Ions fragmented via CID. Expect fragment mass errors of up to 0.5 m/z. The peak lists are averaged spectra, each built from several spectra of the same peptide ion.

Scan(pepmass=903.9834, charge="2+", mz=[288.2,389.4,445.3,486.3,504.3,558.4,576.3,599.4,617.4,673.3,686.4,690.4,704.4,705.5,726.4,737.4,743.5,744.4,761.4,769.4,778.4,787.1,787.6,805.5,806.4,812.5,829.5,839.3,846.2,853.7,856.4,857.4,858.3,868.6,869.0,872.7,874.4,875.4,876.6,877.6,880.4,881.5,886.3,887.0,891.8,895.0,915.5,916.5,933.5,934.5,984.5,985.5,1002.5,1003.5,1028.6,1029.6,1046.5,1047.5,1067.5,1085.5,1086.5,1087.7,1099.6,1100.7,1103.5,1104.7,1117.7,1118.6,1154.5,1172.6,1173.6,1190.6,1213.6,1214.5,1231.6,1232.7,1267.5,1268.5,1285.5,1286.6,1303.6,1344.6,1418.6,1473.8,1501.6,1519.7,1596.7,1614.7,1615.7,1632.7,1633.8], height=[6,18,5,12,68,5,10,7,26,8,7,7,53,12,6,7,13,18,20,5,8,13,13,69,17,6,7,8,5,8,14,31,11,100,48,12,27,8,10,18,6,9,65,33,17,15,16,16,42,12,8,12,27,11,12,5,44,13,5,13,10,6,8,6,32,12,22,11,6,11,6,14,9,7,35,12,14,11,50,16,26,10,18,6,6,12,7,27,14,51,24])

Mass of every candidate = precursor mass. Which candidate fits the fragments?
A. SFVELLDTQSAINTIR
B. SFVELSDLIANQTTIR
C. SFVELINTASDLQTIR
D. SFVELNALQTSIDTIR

Answer D: SFVELNALQTSIDTIR. Number of matched b and y ions: 14 for A, 16 for B, 13 for C and 26 for D.

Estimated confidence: 99%
Matched peaks: 288.2 [y2], 389.4 [y3], 445.3 [b4-H2O], 486.3 [y4-H2O], 504.3 [y4], 558.4 [b5-H2O], 576.3 [b5], 599.4 [y5-H2O], 617.4 [y5], 673.3 [b6-NH3], 686.4 [y6-H2O], 690.4 [b6], 704.4 [y6], 705.5 [y6 13C], 737.4 [y13++], 743.5 [b7-H2O], 744.4 [b7-NH3], 761.4 [b7], 787.1 [y14++], 805.5 [y7], 806.4 [y7 13C], 856.4 [b8-H2O], 857.4 [b8-NH3], 858.3 [b8-NH3 13C], 874.4 [b8], 875.4 [b8 13C], 895.0 [prec-H2O++], 915.5 [y8-H2O], 916.5 [y8-NH3], 933.5 [y8], 934.5 [y8 13C], 984.5 [b9-H2O], 985.5 [b9-NH3], 1002.5 [b9], 1003.5 [b9 13C], 1028.6 [y9-H2O], 1046.5 [y9], 1047.5 [y9 13C], 1085.5 [b10-H2O], 1099.6 [y10-H2O], 1103.5 [b10], 1104.7 [b10 13C], 1117.7 [y10], 1118.6 [y10 13C], 1172.6 [b11-H2O], 1190.6 [b11], 1213.6 [y11-H2O], 1214.5 [y11-H2O 13C], 1231.6 [y11], 1232.7 [y11 13C], 1303.6 [b12], 1344.6 [y12], 1418.6 [b13], 1473.8 [y13], 1501.6 [b14-H2O], 1519.7 [b14], 1614.7 [b15-H2O], 1615.7 [b15-H2O 13C], 1632.7 [b15], 1633.8 [b15 13C]